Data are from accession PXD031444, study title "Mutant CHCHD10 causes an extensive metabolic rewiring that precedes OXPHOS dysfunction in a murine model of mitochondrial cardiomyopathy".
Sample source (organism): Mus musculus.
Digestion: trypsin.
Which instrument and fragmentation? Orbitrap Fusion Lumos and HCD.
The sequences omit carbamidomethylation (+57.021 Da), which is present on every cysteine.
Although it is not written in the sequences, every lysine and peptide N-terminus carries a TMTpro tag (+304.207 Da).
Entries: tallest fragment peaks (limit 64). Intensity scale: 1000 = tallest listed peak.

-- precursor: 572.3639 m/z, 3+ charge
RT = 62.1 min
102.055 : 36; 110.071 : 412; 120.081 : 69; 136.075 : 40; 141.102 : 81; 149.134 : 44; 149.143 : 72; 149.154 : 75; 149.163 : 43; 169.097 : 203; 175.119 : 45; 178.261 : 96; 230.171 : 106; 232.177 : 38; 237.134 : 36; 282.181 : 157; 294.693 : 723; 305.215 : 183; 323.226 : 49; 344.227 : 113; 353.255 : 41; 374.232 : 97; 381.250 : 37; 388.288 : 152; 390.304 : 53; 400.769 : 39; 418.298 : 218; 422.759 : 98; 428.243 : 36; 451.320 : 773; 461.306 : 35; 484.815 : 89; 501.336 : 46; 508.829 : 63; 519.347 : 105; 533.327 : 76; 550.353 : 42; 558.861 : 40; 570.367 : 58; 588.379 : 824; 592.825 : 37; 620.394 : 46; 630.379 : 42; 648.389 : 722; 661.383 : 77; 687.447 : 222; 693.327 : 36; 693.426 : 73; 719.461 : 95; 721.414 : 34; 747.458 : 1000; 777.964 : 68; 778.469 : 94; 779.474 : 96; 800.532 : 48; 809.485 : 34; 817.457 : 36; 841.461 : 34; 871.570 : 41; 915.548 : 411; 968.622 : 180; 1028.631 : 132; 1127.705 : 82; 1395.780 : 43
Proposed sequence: LTEVPALVHK [confident]
Precursor mass error: +3.5 ppm; Explained intensity: 78%; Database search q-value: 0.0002; Protein match: Pregnancy zone protein (Pzp, Q61838); Location: 899-908; Measured neutral mass: 1714.070 Da; Residues whose order the peaks leave open: none
Assigned peaks:
102.055 : 36 <imm E>; 110.071 : 412 <imm H>; 120.081 : 69 <unassigned>; 136.075 : 40 <unassigned>; 141.102 : 81 <int PA-CO>; 149.134 : 44 <unassigned>; 149.143 : 72 <unassigned>; 149.154 : 75 <unassigned>; 149.163 : 43 <unassigned>; 169.097 : 203 <int PA>; 175.119 : 45 <unassigned>; 178.261 : 96 <unassigned>; 230.171 : 106 <unassigned>; 232.177 : 38 <unassigned>; 237.134 : 36 <int VH>; 282.181 : 157 <int PAL>; 294.693 : 723 <y2(2+)>; 305.215 : 183 <whole tag>; 323.226 : 49 <unassigned>; 344.227 : 113 <y3(2+)>; 353.255 : 41 <unassigned>; 374.232 : 97 <unassigned>; 381.250 : 37 <int VPAL>; 388.288 : 152 <unassigned>; 390.304 : 53 <a1>; 400.769 : 39 <y4(2+)>; 418.298 : 218 <b1>; 422.759 : 98 <unassigned>; 428.243 : 36 <unassigned>; 451.320 : 773 <y1>; 461.306 : 35 <unassigned>; 484.815 : 89 <y6(2+)>; 501.336 : 46 <b2-H2O>; 508.829 : 63 <unassigned>; 519.347 : 105 <b2>; 533.327 : 76 <unassigned>; 550.353 : 42 <unassigned>; 558.861 : 40 <unassigned>; 570.367 : 58 <y2-H2O>; 588.379 : 824 <y2>; 592.825 : 37 <unassigned>; 620.394 : 46 <a3>; 630.379 : 42 <b3-H2O>; 648.389 : 722 <b3>; 661.383 : 77 <unassigned>; 687.447 : 222 <y3>; 693.327 : 36 <unassigned>; 693.426 : 73 <unassigned>; 719.461 : 95 <a4>; 721.414 : 34 <unassigned>; 747.458 : 1000 <b4>; 777.964 : 68 <unassigned>; 778.469 : 94 <unassigned>; 779.474 : 96 <unassigned>; 800.532 : 48 <y4>; 809.485 : 34 <unassigned>; 817.457 : 36 <unassigned>; 841.461 : 34 <unassigned>; 871.570 : 41 <y5>; 915.548 : 411 <b6>; 968.622 : 180 <y6>; 1028.631 : 132 <b7>; 1127.705 : 82 <b8>; 1395.780 : 43 <unassigned>